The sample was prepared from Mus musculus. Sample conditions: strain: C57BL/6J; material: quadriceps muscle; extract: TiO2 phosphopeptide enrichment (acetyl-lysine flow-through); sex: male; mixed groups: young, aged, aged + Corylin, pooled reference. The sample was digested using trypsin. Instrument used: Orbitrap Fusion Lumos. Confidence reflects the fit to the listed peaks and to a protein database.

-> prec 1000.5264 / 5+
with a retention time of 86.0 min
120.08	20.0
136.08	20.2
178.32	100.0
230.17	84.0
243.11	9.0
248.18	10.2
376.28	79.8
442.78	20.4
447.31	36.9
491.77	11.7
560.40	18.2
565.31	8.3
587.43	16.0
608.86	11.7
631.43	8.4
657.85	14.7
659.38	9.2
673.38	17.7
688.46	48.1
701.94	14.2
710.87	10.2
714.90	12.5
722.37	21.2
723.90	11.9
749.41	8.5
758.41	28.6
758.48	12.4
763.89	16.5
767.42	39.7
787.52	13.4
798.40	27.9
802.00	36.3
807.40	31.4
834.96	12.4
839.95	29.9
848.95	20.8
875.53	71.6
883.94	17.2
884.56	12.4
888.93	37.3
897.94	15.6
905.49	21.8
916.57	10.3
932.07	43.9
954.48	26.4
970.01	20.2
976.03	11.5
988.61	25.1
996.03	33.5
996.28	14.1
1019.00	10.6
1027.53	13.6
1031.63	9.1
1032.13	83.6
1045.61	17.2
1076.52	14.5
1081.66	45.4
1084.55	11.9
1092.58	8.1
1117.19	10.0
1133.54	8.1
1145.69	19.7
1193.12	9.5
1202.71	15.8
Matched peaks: 120.08 = immonium F, 136.08 = immonium Y, 230.17 = whole tag, 243.11 = int. NQ, 376.28 = y1, 442.78 = b4-H3PO4 2+, 447.31 = y2, 491.77 = b4 2+, 560.40 = y3, 565.31 = b5 2+, 587.43 = b1, 608.86 = b7-H3PO4 2+, 631.43 = y4, 657.85 = b7 2+, 673.38 = b8-H3PO4 2+, 688.46 = y5, 701.94 = y9 2+, 722.37 = b8 2+, 723.90 = b9-H3PO4 2+, 758.48 = y10 2+, 763.89 = b9-H2O 2+, 767.42 = b10-H3PO4 2+, 787.52 = y6, 802.00 = y11 2+, 807.40 = b10-H2O 2+, 848.95 = b11-H3PO4 2+, 875.53 = y12 2+, 884.56 = b4-H3PO4, 888.93 = b11-H2O 2+, 897.94 = b11 2+, 905.49 = b12-H3PO4 2+, 916.57 = y7, 932.07 = y13 2+, 954.48 = b12 2+, 970.01 = b13-H3PO4 2+, 988.61 = y14 2+, 1019.00 = b13 2+, 1027.53 = b14-H3PO4 2+, 1031.63 = b5-H3PO4, 1032.13 = y15 2+, 1045.61 = y8, 1076.52 = b14 2+, 1081.66 = y16 2+, 1084.55 = b15-H3PO4 2+, 1117.19 = y17 2+, 1133.54 = b15 2+, 1145.69 = y18 2+, 1202.71 = y19 2+
Ranking:
#1 [TMT6plex]-K[TMT6plex]LS[Phospho]DFGQETSYIEDNSNQNGAVSLIFSLK[TMT6plex]EEVGALAK[TMT6plex]: 99%
Formula: C207[13C]16H358N49[15N]4O73P; Calculated mass: 4997.6086 Da; Precursor mass error: -2.6 ppm; Explained intensity: 78%; Bond coverage: 29 of 36; Neutral mass: 4997.596 Da